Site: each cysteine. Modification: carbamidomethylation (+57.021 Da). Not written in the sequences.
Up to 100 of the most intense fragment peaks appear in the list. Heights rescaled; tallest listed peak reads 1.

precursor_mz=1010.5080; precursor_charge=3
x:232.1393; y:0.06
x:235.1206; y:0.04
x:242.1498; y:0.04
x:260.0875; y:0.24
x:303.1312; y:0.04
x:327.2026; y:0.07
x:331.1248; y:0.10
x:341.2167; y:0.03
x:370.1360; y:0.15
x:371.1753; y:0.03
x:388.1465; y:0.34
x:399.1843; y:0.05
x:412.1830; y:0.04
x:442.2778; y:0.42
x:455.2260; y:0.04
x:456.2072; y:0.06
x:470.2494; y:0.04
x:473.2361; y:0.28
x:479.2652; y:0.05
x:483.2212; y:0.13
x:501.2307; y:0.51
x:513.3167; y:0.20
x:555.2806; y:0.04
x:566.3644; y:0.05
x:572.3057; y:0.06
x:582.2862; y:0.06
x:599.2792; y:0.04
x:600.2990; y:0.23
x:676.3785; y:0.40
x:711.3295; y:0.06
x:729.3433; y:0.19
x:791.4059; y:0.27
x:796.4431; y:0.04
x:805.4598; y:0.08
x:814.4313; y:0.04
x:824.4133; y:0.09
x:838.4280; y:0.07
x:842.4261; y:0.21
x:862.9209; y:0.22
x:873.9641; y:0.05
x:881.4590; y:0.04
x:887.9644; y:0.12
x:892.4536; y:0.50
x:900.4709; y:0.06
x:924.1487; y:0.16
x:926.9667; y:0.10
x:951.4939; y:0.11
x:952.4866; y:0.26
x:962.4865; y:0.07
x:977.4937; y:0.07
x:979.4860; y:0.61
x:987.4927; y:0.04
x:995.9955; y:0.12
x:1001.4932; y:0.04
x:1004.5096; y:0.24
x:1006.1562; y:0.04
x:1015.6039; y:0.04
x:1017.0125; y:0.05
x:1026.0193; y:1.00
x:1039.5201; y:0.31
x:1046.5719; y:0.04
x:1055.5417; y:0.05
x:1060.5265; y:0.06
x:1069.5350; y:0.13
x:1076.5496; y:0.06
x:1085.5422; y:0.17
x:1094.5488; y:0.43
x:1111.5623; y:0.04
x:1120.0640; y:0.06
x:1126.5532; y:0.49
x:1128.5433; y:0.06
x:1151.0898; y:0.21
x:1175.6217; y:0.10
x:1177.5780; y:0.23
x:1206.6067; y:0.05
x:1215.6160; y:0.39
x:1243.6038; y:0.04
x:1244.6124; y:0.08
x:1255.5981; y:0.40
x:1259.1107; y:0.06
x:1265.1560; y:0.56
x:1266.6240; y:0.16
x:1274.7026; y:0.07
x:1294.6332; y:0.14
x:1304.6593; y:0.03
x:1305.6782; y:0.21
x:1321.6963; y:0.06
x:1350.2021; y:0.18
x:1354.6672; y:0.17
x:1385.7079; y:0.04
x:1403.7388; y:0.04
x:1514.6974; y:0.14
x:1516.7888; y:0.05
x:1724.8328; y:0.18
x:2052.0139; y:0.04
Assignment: SGDAGIVELHPTKPLCVESFTDYAPLGR
Confidence in the match: confident, 99%
PTMs: only the fixed ones | Molecular formula: C134H209N35O43S | Precursor error: +1.9 ppm | Cleavages seen: 23 of 27 | Neutral mass: 3028.502 Da
Peak identities: 232.1393: y2, 235.1206: internal HP, 242.1498: internal AGI, 260.0875: b3, 303.1312: a4, 327.2026: internal PTK, 331.1248: b4, 341.2167: internal AGIV, 370.1360: b5-H2O, 371.1753: internal PLC, 388.1465: b5, 442.2778: y4, 473.2361: a6, 479.2652: internal VELH, 483.2212: b6-H2O, 501.2307: b6, 513.3167: y5, 572.3057: a7, 582.2862: b7-H2O, 600.2990: b7, 676.3785: y6, 711.3295: b8-H2O, 729.3433: b8, 791.4059: y7, 814.4313: a9, 824.4133: b9-H2O, 838.4280: b16 2+, 842.4261: b9, 862.9209: y15 2+, 887.9644: b17 2+, 892.4536: y8, 924.1487: y25 3+, 926.9667: y16 2+, 951.4939: a10, 952.4866: b18 2+, 962.4865: y26 3+, 977.4937: y17 2+, 979.4860: b10, 987.4927: b19-NH3 2+, 995.9955: b19 2+, 1004.5096: precursor-H2O 3+, 1017.0125: y18-H2O 2+, 1026.0193: y18 2+, 1039.5201: y9, 1060.5265: b20-H2O 2+, 1069.5350: b20 2+, 1076.5496: b11, 1085.5422: y19-H2O 2+, 1094.5488: y19 2+, 1120.0640: b21 2+, 1126.5532: y10, 1151.0898: y20 2+, 1177.5780: b12, 1206.6067: y21-H2O 2+, 1215.6160: y21 2+, 1255.5981: y11, 1259.1107: b23 2+, 1265.1560: y22 2+, 1294.6332: b24 2+, 1305.6782: b13, 1321.6963: y23 2+, 1350.2021: y24 2+, 1354.6672: y12, 1385.7079: y25 2+, 1514.6974: y13, 1724.8328: y15

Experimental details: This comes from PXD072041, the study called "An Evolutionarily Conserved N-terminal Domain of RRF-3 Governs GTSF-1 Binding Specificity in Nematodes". The study's record names Caenorhabditis briggsae and Pristionchus pacificus. Conditions of this sample: material: whole animals (gravid adults); genotype: wild type; treatment: IgG control (rabbit IgG); time: adult; extract: immunoprecipitation. Digestion: trypsin. Instrument used: Q Exactive Plus. Fragmentation used: HCD.